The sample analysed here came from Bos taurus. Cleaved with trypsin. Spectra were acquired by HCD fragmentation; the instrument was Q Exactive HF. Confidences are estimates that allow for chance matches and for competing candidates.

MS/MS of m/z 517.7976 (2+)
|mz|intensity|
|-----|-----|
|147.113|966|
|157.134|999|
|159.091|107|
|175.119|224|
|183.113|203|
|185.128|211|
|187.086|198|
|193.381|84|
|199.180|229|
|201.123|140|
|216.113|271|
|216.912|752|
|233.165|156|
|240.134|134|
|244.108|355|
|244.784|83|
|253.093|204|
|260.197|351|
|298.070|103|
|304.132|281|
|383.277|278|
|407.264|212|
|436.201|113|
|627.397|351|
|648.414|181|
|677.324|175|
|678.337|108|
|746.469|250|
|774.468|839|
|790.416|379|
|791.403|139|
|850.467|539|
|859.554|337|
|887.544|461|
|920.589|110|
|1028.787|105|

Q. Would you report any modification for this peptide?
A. No, none to report.

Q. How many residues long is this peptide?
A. Peptide length = 9 residues.

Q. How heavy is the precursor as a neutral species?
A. Neutral mass: 1033.581 Da; formula: (m/z − 1.00728) × 2.

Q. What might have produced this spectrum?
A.
1. ALSDLQFIK (confident)

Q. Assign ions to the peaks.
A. 147.113 is y1 | 260.197 is y2 | 407.264 is y3 | 850.467 is y7 | 185.128 is b2 | 157.134 is a2

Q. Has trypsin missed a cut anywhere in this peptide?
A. Count: 0.

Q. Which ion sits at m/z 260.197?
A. Assignment for m/z 260.197: y2, i.e. the last 2 residues (IK), charge 1+.

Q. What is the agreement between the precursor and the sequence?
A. We calculate m/z 517.7977, so the error is -0.1 ppm.

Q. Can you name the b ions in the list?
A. b2.